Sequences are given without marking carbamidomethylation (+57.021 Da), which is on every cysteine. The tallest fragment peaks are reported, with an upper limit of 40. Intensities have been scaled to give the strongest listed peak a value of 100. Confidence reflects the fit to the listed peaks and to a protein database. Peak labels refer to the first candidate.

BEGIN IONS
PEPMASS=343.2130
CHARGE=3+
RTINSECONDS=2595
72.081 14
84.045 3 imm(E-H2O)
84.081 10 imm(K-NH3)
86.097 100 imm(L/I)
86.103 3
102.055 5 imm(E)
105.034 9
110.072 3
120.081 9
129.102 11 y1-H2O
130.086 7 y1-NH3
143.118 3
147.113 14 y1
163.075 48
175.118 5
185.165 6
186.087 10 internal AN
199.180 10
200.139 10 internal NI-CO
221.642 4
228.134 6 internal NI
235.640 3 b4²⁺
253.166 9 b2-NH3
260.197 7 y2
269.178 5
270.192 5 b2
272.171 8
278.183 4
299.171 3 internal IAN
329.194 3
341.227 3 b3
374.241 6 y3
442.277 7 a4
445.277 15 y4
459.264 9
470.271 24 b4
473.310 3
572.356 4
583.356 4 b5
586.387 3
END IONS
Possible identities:
- LRAEIANIK	near certain, 99%
PTMs: none | Chemical formula: C45H82N14O13 | Calculated monoisotopic mass: 1026.6186 Da | Precursor error: -1.4 ppm | Backbone bonds with an ion: 7 of 8 | Protein: Keratin, type II cytoskeletal 1b (Krt77, Q6IFZ6) | Protein positions: 395-403 | Protein's organism: Mus musculus | Neutral mass: 1026.617 Da | Order not fixed by the main ion series: L1-R2

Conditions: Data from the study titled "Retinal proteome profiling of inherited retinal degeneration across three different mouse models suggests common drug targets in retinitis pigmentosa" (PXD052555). Sample species: Mus musculus. Sample conditions: material: retina; genotype: Pde6b rd10 homozygous; health: retinitis pigmentosa model; time: postnatal day 38; setting: dark rearing to postnatal day 28, then cyclic light rearing for 9 days; sex: male. Protease for the digest: trypsin. Acquired on Q Exactive with HCD.